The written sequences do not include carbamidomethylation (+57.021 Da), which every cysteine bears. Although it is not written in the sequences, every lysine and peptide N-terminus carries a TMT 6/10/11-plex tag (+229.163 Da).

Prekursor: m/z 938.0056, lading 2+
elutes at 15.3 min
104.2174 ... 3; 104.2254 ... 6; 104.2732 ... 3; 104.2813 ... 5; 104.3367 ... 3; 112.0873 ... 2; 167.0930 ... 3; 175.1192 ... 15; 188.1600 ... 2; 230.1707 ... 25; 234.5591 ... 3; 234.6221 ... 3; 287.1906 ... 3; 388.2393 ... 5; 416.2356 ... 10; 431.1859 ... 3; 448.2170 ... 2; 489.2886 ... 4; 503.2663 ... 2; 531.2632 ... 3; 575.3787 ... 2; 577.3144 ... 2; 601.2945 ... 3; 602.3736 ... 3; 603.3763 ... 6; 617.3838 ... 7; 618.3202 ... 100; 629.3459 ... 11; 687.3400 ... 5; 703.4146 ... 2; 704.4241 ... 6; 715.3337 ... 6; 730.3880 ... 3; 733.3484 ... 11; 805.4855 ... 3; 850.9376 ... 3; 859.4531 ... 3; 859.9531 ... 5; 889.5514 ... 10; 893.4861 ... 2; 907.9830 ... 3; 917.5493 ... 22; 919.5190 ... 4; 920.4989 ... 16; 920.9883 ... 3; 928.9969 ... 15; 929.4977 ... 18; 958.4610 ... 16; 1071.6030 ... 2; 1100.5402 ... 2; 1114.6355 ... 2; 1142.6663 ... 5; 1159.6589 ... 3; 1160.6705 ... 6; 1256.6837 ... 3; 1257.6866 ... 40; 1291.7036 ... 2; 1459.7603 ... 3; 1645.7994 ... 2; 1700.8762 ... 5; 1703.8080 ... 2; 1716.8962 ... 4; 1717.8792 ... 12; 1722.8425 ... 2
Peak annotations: [(112.0873, "imm R-NH3"), (175.1192, "y1+"), (230.1707, "tag ion"), (287.1906, "b1+"), (388.2393, "a2+"), (416.2356, "b2+"), (431.1859, "y4-NH3+"), (448.2170, "y4+"), (503.2663, "b3+"), (601.2945, "y6-NH3+"), (618.3202, "y6+"), (629.3459, "b9++"), (715.3337, "y7-H2O+"), (730.3880, "y13++"), (733.3484, "y7+"), (850.9376, "b14++"), (889.5514, "a5+"), (917.5493, "b5+"), (928.9969, "parent-H2O++"), (929.4977, "parent-NH3++"), (958.4610, "y10+"), (1071.6030, "b7+"), (1142.6663, "b8+"), (1257.6866, "b9+"), (1459.7603, "y13+"), (1700.8762, "b14+")]
Peptide call: GESGKPGAN[Deamidated]GLSGER
Conf.: high
Formula: C72[13C]8H133N21[15N]2O28; Intensity explained: 69%; Cleavages seen: 9 of 14; Source protein: Collagen alpha-1(III) chain (COL3A1, P02461); Taxon: Homo sapiens

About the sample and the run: Material from Homo sapiens was analysed. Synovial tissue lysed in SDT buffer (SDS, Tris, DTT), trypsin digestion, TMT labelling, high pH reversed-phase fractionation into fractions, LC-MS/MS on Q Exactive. Conditions of this sample: run type: fraction series; material: synovial tissue; mixed groups: rheumatoid arthritis pools and osteoarthritis pools; extract: high pH reversed-phase peptide fraction. The digestion used trypsin. Peptides were fragmented with HCD and the spectra were recorded on Q Exactive.